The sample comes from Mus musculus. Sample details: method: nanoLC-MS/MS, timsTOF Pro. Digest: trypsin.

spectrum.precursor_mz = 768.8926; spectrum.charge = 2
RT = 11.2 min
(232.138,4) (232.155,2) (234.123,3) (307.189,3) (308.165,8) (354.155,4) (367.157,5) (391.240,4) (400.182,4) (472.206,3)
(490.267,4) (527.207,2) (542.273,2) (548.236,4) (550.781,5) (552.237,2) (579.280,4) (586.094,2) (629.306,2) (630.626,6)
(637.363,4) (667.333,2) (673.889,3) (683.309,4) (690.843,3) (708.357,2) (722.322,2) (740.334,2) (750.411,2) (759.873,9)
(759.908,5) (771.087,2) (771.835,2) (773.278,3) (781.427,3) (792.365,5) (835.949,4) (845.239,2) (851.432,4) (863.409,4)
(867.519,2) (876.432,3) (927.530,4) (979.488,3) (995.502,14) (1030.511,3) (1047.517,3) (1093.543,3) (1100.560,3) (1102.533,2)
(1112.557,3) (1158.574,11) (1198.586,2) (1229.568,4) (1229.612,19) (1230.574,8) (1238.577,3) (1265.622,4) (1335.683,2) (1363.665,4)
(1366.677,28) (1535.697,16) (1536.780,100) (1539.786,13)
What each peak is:
| m/z | ion |
|---|---|
| 542.273 | b4 |
| 629.306 | b5 |
| 667.333 | y5 |
| 740.334 | b6-17 |
| 995.502 | y8 |
| 1112.557 | b9 |
| 1158.574 | y9 |
| 1229.612 | y10 |
| 1366.677 | y11 |
| 1536.780 | precursor |
Candidate peptides:
1. (cam)-IHAYSQLLESYR | medium, 80%
Observed mass: 1535.771 Da